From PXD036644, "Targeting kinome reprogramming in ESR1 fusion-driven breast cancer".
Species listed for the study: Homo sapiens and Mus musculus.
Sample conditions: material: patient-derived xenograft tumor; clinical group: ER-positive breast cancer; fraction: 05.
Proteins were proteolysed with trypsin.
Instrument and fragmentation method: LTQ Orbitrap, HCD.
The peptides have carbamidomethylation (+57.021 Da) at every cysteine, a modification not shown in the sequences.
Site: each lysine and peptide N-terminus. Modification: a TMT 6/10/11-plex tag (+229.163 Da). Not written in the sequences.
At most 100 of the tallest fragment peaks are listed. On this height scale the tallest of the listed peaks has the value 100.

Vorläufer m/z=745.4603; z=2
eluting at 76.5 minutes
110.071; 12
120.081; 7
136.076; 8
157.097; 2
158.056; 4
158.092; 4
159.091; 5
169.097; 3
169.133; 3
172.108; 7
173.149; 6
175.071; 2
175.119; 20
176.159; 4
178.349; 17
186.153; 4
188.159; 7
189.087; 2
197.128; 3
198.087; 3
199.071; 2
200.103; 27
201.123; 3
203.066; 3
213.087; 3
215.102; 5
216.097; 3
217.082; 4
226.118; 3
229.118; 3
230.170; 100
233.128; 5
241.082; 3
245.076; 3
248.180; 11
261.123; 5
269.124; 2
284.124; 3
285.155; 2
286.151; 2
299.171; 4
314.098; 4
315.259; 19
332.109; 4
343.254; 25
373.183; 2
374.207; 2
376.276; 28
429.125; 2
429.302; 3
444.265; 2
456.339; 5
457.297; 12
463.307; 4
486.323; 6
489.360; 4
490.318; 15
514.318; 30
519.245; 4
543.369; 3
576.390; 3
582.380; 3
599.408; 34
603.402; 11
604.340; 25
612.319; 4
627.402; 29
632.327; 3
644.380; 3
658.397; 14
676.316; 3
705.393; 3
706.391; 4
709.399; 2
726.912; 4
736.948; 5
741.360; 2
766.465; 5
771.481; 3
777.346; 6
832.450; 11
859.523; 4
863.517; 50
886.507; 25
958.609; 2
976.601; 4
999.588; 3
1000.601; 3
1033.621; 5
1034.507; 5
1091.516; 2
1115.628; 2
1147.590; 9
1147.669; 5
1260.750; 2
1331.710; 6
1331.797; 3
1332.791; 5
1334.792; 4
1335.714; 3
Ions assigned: Y immonium (136.076); tag ion (230.170); int(NGL) (285.155); a1 (315.259); b1 (343.254); int(LPY) (374.207); y1 (376.276); a2 (429.302); b2 (457.297); a3 (486.323); y2 (490.318); b3 (514.318); a4 (599.408); y3 (603.402); b4 (627.402); p-NH3++ (736.948); y4 (766.465); y5 (863.517); y6 (976.601); b7 (1000.601); y7 (1033.621); y8 (1147.669)
Rank 1: LNGLPYLNK, 99%
Error: -0.6 ppm | Cleavages seen: 8 of 8 | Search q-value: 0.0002 | Order taken from the database: none